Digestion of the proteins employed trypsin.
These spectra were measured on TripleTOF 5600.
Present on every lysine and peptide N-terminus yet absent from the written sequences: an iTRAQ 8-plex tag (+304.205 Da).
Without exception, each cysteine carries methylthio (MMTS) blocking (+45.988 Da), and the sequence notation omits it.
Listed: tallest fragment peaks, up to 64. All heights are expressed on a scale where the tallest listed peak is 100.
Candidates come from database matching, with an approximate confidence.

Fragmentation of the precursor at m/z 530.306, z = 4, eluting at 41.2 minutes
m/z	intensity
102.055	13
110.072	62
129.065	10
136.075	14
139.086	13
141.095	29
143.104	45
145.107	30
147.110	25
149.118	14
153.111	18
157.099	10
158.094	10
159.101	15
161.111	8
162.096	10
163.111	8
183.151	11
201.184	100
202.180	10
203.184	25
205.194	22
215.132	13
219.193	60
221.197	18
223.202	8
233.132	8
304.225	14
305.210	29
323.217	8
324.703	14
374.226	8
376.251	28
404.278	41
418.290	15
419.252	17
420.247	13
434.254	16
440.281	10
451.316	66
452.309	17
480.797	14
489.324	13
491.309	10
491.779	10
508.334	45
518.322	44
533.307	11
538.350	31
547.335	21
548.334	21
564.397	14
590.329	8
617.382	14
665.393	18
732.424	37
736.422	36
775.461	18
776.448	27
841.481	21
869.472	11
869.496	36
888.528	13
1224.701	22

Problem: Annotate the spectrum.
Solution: y1 +K at 451.316; y2 +S at 538.350; b1 +A at 376.251; b2 +I at 489.324; b3 +Q at 617.382; b4 +D at 732.424; b5 +H at 869.472; b6^2 +L at 491.779; b7^2 +L at 548.334; b8 +E at 1224.701; y3-H2O^2 at 324.703; a5 at 841.481; imm(E) at 102.055; imm(H) at 110.072; intact tag at 305.210

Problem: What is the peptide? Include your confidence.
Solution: AIQDHLLEVEQSK, probability 0.99

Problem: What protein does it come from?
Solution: Nucleoprotein TPR (TPR, P12270), residues 323 to 335.

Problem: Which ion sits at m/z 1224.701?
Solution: The ion at m/z 1224.701 is b8, corresponding to the first 8 residues (AIQDHLLE), charge 1+.

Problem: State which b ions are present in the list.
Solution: b1, b2, b3, b4, b5, b6, b7 and b8.